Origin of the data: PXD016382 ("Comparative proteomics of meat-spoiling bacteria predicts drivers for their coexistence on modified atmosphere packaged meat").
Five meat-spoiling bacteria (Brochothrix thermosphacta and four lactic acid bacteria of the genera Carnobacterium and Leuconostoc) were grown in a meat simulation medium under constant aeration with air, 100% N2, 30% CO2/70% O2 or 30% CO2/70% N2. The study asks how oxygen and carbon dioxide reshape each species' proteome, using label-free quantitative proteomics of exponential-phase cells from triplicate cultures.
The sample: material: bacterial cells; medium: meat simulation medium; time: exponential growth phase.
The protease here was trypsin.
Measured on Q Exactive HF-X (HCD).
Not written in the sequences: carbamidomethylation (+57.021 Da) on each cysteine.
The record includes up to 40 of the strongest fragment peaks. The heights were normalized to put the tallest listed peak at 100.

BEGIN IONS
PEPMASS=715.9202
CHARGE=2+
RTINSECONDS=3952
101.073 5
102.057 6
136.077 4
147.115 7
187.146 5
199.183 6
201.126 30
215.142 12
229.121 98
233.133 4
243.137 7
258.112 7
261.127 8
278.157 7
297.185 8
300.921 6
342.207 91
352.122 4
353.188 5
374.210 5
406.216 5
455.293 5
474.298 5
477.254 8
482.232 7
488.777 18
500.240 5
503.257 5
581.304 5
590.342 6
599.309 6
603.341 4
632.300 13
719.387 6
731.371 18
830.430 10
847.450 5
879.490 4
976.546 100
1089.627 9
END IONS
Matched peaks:
| m/z | ion |
|---|---|
| 147.12 | y1 |
| 474.30 | y4 |
| 603.34 | y5 |
| 879.49 | y7 |
| 976.55 | y8 |
| 488.78 | y8 2+ |
| 1089.63 | y9 |
| 229.12 | b2 |
| 342.21 | b3 |
| 455.29 | b4 |
| 201.13 | a2 |
| 233.13 | internal PY-CO |
| 261.13 | internal PY |
| 374.21 | internal IPY |
| 503.26 | internal PYIE |
| 632.30 | internal PYIEE |
| 731.37 | internal PYIEEV |
| 102.06 | E immonium |
| 136.08 | Y immonium |
Possible peptides: {"DLLIPYIEEVVK": "99%"}
Calculated monoisotopic mass: 1429.8068 Da
Mass error: +13.3 ppm
Share of listed intensity explained: 76%
From protein: Ribosome maturation factor RimM (rimM, A0AAW9K891)
Position in protein: 141-152
Taxon: Carnobacterium maltaromaticum
Residues the ladder does not order: D1-L2, Y6-I7, E9-V11
Probably mixed in: EIQEVIEESLEQELAQMK [z=3] - b2 243.14, y2 278.16, y3 406.22, y4 477.25, b4 500.24, y5 590.34, b5 599.31, y6 719.39, y7 847.45